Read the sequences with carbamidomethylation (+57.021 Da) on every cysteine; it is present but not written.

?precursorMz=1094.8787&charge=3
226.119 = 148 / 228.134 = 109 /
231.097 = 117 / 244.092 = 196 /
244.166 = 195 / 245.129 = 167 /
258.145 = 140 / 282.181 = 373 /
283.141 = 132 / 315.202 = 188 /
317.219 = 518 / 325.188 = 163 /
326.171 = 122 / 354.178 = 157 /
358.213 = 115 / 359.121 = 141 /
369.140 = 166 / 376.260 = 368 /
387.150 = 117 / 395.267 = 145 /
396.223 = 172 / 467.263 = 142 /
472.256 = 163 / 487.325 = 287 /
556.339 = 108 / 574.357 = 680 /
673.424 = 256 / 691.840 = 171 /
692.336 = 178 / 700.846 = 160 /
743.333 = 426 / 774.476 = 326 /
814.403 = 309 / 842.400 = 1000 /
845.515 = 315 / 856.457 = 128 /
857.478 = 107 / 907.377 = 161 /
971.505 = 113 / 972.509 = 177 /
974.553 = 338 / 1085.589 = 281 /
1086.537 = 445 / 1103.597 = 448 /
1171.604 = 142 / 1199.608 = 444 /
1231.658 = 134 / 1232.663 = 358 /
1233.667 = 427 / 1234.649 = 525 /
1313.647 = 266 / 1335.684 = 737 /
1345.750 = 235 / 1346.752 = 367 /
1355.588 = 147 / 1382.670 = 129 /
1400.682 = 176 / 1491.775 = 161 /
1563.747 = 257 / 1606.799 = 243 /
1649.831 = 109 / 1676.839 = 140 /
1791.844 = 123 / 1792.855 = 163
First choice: NEDIDRVPFLNSYIDGVTMEEATVSGILGK 99%
Formula: C143H228N36O50S | Calculated monoisotopic mass: 3281.6126 Da | Precursor mass error: +0.5 ppm | Matched intensity: 64% | Backbone bonds with an ion: 20 of 29 | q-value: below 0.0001 | From protein: Zinc finger CCCH-type antiviral protein 1 (Zc3hav1, Q3UPF5) | Residues: 383-412 | Taxon: Mus musculus | Observed mass: 3281.614 Da | Order not fixed by the main ion series: N1-E2, I4-R6, P8-L10, G16-V17, G26-I27, L28-K30
Peak annotations:
b7	842.400
y13	1335.684
y6	574.357
y12	1234.649
y3	317.219
y11	1103.597
b10	1199.608
b6	743.333
y10	974.553
y8	774.476
y9	845.515
a7	814.403
y5	487.325
y11-18	1085.589
b11	1313.647
b13	1563.747
y7	673.424
y16	1606.799
b2	244.092
y5^2+	244.166
b12-17^2+	692.336
b12	1400.682
b12-18^2+	691.840
internal PF	245.129
b15 isotope	1792.855
internal PFLN	472.256
y15	1491.775
b12^2+	700.846
b3	359.121
b14	1676.839
internal GVT	258.145
b12-18	1382.670
b15	1791.844
internal PFL	358.213
internal LN	228.134

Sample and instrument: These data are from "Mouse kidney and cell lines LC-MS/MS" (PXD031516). Sample: Mus musculus. The sample: genotype: wild type. The proteins had been digested by trypsin. Peptide fragmentation: HCD.